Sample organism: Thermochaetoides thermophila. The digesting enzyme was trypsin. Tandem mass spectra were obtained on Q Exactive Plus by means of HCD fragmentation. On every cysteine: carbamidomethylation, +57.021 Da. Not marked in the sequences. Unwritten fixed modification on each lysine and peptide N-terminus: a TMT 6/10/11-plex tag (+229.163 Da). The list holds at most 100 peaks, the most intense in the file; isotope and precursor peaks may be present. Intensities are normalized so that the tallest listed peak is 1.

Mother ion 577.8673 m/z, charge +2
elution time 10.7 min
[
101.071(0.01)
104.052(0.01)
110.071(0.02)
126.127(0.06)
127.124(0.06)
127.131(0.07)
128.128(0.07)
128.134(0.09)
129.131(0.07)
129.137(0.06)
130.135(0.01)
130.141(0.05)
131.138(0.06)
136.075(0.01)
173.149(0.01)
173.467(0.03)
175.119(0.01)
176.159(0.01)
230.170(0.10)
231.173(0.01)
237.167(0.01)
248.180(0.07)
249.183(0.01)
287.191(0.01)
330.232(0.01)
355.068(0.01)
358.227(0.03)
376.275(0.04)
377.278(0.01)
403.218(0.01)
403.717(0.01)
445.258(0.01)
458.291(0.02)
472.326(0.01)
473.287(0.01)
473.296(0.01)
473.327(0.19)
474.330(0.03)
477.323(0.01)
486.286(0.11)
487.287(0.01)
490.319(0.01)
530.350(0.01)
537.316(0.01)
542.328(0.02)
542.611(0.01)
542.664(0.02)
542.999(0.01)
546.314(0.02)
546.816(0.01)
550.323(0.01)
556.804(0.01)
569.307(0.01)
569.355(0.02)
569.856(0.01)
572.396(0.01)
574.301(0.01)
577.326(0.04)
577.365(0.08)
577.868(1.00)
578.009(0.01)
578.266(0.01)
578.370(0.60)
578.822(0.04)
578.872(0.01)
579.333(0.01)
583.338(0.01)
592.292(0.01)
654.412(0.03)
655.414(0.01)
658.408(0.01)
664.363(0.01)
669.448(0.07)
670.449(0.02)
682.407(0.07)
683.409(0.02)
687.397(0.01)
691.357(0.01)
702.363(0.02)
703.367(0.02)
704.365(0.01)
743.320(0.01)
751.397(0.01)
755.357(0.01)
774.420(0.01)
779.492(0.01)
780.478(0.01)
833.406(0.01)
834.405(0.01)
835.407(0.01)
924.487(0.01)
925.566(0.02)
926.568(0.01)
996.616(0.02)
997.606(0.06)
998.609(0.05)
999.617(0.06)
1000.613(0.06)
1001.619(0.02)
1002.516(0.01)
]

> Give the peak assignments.
577.87: precursor++
578.37: precursor++ iso1
473.33: y2
486.29: b3
230.17: intact tag
128.13: reporter
669.45: y4
682.41: b5
128.13: reporter
127.13: reporter
129.13: reporter
126.13: reporter
131.14: reporter
129.14: reporter
127.12: reporter
130.14: reporter
376.28: y1
474.33: y2 iso1
358.23: b2
654.41: a5
670.45: y4 iso1
458.29: a3
569.36: precursor-NH3++
683.41: b5 iso1
487.29: b3 iso1
330.23: a2
583.34: b4
287.19: b1
780.48: y5-NH3
231.17: intact tag iso1
572.40: y3
655.41: a5 iso1
578.87: precursor++ iso2
377.28: y1 iso1
130.14: reporter
569.86: precursor-NH3++ iso1
101.07: immonium Q

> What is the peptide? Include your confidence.
#1 GAQPVPK	very strong